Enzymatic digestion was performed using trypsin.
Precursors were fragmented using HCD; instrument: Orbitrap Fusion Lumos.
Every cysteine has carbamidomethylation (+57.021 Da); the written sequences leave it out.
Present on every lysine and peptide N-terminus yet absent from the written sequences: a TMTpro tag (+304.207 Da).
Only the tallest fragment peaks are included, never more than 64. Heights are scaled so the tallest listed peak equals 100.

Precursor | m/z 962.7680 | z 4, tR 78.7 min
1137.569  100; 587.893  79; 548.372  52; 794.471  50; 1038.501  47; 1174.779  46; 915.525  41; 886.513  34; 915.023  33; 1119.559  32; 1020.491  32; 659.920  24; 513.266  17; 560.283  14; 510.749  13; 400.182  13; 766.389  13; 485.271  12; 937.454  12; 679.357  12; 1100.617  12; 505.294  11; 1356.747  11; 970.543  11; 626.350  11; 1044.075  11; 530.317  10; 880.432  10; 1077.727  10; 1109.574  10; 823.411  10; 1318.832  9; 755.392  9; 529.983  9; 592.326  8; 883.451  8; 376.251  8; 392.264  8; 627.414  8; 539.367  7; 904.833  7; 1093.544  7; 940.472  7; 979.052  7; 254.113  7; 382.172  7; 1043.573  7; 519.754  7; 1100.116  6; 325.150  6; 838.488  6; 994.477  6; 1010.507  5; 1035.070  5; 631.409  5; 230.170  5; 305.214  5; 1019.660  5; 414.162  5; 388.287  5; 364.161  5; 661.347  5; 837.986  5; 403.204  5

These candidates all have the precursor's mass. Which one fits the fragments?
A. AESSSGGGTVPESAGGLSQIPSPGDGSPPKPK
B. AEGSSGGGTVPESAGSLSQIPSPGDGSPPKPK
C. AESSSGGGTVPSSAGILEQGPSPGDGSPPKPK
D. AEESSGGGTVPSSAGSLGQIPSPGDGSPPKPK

Option C. Ion matches (b and y): 23 for A, 15 for B, 27 for C and 15 for D.

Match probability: 0.99
Interpreted peaks: tag ion = 305.214 | b1 = 376.251 | y5(3+) = 392.264 | internal-PSSAG = 400.182 | internal-PGDGS = 414.162 | b2 = 505.294 | internal-PSSAGI = 513.266 | y10(3+) = 529.983 | y10(3+) iso1 = 530.317 | y4(2+) = 539.367 | y2 = 548.372 | y5(2+) = 587.893 | b3 = 592.326 | internal-PPK = 627.414 | y6(2+) = 631.409 | y7(2+) = 659.920 | b4-H2O = 661.347 | b4 = 679.357 | b5 = 766.389 | y10(2+) = 794.471 | b6 = 823.411 | y11(2+) = 837.986 | y11(2+) iso1 = 838.488 | b7 = 880.432 | y12(2+) = 886.513 | y13(2+) = 915.023 | y13(2+) iso1 = 915.525 | b8 = 937.454 | y14-NH3(2+) = 970.543 | y14(2+) = 979.052 | a9 = 1010.507 | b9-H2O = 1020.491 | y15-NH3(2+) = 1035.070 | b9 = 1038.501 | y15(2+) = 1043.573 | y15(2+) iso1 = 1044.075 | y4 = 1077.727 | y16(2+) = 1100.116 | y16(2+) iso1 = 1100.617 | a10 = 1109.574 | b10-H2O = 1119.559 | b10 = 1137.569 | y5 = 1174.779 | y7 = 1318.832